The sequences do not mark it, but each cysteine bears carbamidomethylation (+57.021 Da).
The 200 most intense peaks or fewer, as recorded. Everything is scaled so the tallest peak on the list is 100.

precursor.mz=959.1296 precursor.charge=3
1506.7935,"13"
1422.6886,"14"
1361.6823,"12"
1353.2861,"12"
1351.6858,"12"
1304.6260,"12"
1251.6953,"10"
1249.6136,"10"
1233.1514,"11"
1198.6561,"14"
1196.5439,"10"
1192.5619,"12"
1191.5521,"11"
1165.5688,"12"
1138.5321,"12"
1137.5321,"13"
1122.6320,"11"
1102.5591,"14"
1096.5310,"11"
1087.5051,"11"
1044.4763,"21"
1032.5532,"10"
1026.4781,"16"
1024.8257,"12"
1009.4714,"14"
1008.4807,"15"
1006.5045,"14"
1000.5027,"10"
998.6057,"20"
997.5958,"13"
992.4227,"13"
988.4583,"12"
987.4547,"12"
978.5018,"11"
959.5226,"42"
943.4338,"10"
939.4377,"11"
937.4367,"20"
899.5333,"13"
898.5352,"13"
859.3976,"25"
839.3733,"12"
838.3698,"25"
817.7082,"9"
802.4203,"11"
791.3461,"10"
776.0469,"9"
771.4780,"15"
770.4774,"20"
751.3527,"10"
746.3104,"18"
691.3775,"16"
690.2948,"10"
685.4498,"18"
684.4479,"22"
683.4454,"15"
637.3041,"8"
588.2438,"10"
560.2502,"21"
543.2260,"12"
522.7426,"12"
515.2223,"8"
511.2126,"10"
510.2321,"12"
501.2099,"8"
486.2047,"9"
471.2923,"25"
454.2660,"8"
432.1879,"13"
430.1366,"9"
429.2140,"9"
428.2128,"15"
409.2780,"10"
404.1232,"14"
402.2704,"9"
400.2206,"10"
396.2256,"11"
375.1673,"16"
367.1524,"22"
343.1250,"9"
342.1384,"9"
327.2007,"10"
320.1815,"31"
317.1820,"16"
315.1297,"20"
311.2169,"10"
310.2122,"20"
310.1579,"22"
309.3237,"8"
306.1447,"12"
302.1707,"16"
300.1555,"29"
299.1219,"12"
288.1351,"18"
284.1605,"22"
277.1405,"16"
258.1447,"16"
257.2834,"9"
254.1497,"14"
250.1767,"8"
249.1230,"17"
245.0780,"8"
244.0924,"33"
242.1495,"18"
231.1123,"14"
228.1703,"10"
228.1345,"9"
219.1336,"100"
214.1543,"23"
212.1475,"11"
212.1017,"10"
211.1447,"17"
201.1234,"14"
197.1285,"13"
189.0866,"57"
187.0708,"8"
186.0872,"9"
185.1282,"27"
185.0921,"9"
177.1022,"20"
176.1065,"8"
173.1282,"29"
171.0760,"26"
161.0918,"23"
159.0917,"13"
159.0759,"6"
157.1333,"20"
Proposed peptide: LADQCTGLQGFLIFHSFGGGTGSGFTSL 90%
Modifications: only the fixed ones | Elemental formula: C129H191N33O40S | Mass error: +0.8 ppm | Explained intensity: 27%
Identified fragments:
219.1336 y2
320.1815 y3
300.1555 b3
185.1282 b2
859.3976 b8
1044.4763 b10
560.2502 a5
157.1333 a2
315.1297 int ADQ
288.1351 int GFT-H2O
746.3104 b7
302.1707 y3-H2O
428.2128 b4
201.1234 y2-H2O
404.1232 int DQC
432.1879 int CTGL
306.1447 int GFT
987.4547 b9
1304.6260 b12
1192.5619 b11+i
988.4583 b9+i
1191.5521 b11
1087.5051 y12
1196.5439 b24-NH3²⁺
400.2206 a4
588.2438 b5
429.2140 b4+i

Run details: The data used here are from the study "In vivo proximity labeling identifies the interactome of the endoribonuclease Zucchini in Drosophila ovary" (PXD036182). The origin of the sample is Drosophila melanogaster. enzyme=trypsin. Mass spectrometer Orbitrap Eclipse, fragmentation HCD.